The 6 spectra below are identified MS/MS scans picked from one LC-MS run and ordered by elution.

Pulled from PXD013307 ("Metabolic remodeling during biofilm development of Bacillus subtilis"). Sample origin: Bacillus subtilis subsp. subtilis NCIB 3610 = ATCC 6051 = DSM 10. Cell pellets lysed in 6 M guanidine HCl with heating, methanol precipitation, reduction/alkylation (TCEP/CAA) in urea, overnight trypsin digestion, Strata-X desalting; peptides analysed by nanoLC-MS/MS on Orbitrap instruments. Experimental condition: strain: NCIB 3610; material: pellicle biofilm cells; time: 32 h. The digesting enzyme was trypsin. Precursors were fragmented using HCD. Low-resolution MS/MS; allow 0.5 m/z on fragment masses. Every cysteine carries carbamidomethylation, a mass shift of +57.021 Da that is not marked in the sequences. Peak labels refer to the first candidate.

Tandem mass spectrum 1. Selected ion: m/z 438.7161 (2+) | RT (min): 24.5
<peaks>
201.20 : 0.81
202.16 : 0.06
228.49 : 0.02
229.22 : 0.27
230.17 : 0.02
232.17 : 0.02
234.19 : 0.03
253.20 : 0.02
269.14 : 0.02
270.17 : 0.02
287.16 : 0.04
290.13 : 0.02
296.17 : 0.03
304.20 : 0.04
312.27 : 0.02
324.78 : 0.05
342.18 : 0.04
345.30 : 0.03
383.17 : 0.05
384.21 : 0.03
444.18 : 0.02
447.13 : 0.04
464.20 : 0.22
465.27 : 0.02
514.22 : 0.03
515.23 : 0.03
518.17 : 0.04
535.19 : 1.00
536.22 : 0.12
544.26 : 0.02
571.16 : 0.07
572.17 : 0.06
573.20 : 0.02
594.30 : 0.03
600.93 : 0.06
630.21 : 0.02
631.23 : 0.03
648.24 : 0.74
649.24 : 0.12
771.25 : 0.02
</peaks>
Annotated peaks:
y2 +ER: 304.20
y3 +C: 464.20
y4 +A: 535.19
y5 +I: 648.24
y5^2: 324.78
b2 +DL: 229.22
b3 +I: 342.18
y2-17: 287.16
y3-17: 447.13
y4-17: 518.17
y5-17: 631.23
a2: 201.20
y3 iso1: 465.27
y4 iso1: 536.22
y5 iso1: 649.24
Top candidate: DLIACER - firm, 99%
Measured neutral mass: 875.418 Da

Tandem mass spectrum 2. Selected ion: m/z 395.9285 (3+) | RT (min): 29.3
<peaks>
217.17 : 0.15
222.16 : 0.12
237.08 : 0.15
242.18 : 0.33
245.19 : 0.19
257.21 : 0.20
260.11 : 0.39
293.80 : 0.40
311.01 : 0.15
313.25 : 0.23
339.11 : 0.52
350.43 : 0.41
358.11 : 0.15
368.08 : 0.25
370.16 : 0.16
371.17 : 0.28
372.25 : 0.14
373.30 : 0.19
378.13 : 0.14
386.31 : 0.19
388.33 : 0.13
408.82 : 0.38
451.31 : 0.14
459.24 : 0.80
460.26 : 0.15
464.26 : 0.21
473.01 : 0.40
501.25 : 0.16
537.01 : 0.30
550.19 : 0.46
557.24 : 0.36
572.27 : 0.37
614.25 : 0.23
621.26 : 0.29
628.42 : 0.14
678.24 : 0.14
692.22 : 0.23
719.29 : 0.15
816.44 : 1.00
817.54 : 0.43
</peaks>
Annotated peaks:
y2 +LK: 260.11
y3 +Q: 388.33
y4 +A: 459.24
y5 +L: 572.27
y6 +F: 719.29
y7 +P: 816.44
y7^2: 408.82
y8^2 +K: 473.01
y9^2 +K: 537.01
b2 +LK: 242.18
b5 +KPF: 614.25
y3-17: 371.17
b3 or y3-18: 370.16
b8^2 or y8-17^2: 464.26
y4 iso1: 460.26
y7 iso1: 817.54
Top candidate: LKKPFLAQLK - firm, 99%
Measured neutral mass: 1184.764 Da

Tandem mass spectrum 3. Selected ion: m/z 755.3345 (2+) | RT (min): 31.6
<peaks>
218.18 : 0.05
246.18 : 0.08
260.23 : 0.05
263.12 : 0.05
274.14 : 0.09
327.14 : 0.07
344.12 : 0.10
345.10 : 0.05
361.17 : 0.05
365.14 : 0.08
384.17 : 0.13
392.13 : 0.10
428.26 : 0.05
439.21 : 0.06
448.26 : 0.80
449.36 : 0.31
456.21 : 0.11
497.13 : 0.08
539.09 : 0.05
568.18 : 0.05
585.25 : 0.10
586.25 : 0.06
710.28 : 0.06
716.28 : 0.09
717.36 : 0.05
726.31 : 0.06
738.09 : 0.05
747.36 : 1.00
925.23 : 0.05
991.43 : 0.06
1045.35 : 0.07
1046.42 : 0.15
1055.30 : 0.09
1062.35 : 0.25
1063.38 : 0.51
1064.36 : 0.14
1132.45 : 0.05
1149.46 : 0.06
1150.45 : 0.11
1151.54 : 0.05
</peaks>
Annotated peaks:
y2 +WR: 361.17
y3 +S: 448.26
y7: 925.23
b3 +RGL: 327.14
b4 +E: 456.21
b5 +E: 585.25
b6 +M: 716.28
b9 +CAD: 1062.35
b10 +S: 1149.46
y2-17: 344.12
b4-17: 439.21
b5-17: 568.18
b9-17: 1045.35
b10-17: 1132.45
a4: 428.26
y3 iso1: 449.36
b6 iso1: 717.36
Top candidate: RGLEEMCADSWR - firm, 99%
Measured neutral mass: 1508.654 Da

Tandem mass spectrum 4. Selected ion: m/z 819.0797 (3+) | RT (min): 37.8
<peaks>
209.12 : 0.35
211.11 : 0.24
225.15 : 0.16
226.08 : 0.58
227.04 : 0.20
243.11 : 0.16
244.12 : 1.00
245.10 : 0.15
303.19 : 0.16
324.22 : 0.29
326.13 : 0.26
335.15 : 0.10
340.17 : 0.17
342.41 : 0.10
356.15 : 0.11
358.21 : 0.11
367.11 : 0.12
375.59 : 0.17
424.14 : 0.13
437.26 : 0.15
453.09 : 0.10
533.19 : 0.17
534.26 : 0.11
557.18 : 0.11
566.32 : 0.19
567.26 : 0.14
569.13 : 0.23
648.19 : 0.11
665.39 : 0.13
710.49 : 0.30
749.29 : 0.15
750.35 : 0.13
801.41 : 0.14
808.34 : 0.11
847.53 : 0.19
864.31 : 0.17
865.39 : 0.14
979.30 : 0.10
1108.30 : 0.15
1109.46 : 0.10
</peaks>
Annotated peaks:
y2 +KR: 303.19
y4 +TE: 533.19
y5 +D: 648.19
y6 +T: 749.29
y7 +D: 864.31
y8 +D: 979.30
y9 +E: 1108.30
y12^2 +PVD: 710.49
b2 +NK: 243.11
b3 +P: 340.17
b4 +I: 453.09
b5 +L: 566.32
b7 +LE: 808.34
b2-18: 225.15
b2-17: 226.08
b12-18^2: 665.39
y9 iso1: 1109.46
Top candidate: NKPILLEVEPVDEDDTDTEKR - firm, 99%
Measured neutral mass: 2454.217 Da

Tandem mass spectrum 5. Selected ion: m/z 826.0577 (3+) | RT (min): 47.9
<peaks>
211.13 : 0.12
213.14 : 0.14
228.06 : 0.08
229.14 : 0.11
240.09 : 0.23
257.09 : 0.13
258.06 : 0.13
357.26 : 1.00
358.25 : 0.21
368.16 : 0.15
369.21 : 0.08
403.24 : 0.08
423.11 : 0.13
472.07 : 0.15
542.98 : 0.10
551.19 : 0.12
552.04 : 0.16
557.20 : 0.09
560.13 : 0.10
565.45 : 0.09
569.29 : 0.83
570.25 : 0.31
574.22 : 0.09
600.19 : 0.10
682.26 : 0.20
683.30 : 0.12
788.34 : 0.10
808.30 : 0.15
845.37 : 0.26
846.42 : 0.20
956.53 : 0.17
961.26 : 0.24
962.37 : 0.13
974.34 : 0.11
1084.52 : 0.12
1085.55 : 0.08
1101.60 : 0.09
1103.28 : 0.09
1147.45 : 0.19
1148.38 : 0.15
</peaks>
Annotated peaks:
y3 +PLK: 357.26
y4 +D: 472.07
y5 +P: 569.29
y6 +L: 682.26
y7 +Y: 845.37
y7^2: 423.11
y9 +QQ: 1101.60
b8: 961.26
b9 +W: 1147.45
b9^2: 574.22
y9-17: 1084.52
y5-18 or y9^2: 551.19
y3 iso1: 358.25
y5 iso1: 570.25
b8 iso1: 962.37
y9-17 iso1: 1085.55
b9 iso1: 1148.38
Top candidate: YPHNYDNGWVEQQYLPDPLK - good, 90%
Measured neutral mass: 2475.151 Da

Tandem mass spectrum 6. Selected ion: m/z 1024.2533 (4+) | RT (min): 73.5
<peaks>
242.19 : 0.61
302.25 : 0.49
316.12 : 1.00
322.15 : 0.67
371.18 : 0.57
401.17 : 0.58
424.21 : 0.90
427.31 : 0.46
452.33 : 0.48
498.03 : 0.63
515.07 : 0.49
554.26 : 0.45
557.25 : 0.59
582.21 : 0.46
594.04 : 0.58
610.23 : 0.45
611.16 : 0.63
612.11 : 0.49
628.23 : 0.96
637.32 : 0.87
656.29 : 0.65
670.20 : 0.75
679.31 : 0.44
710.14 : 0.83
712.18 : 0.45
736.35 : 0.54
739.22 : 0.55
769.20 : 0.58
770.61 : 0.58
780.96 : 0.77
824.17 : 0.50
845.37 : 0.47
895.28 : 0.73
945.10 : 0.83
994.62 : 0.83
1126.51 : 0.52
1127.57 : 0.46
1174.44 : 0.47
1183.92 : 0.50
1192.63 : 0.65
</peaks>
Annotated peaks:
y2 +FR: 322.15
y4 +FI: 582.21
y6 +GA: 710.14
y8 +NA: 895.28
y10 +CA: 1126.51
b4: 401.17
b5 +N: 515.07
b6 +I: 628.23
b8 +PV: 824.17
y10 iso1: 1127.57
Top candidate: LSEANIPVIVAMTINESNADEVSDVVEQCANAGAFIFR - good, 90%
Measured neutral mass: 4092.984 Da